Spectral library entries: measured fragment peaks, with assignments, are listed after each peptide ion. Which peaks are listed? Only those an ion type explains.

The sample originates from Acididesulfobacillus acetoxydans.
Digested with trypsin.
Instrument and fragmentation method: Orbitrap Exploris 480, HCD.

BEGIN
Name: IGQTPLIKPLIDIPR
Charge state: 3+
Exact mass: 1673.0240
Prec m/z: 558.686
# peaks
101.071 29 Q immonium
171.114 18 b2
175.120 30 y1
183.150 20 int(PL-CO)
186.089 11 int(GQ)
211.145 37 int(PL)
242.189 12 int(IK)
271.179 12 a3
272.173 19 y2
299.173 12 b3
324.231 14 int(PLI)
385.259 34 y3
412.260 11 y7²⁺
500.287 17 y4
613.373 11 y5
637.917 33 y11²⁺
726.453 12 y6
772.477 20 y14-NH3²⁺
780.981 15 y14²⁺
823.508 100 y7
951.602 26 y8
952.613 27 y8 iso1
1064.689 13 y9
1065.690 15 y9 iso1
END
How sure: 0.99

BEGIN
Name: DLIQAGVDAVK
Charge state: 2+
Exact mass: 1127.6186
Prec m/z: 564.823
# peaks
101.071 10 Q immonium
129.103 24 y1-H2O
130.087 8 y1-NH3
147.114 21 y1
201.124 90 a2
229.119 92 b2
242.151 24 int(IQ)
246.182 8 y2
317.221 13 y3
342.204 17 b3
343.162 13 int(AGVD)
385.215 21 y8-H2O²⁺
394.222 6 y8²⁺
432.248 18 y4
588.338 52 y6
659.375 100 y7
769.423 21 y8-H2O
770.409 74 y8-NH3
787.434 72 y8
900.520 35 y9
END
How sure: 0.99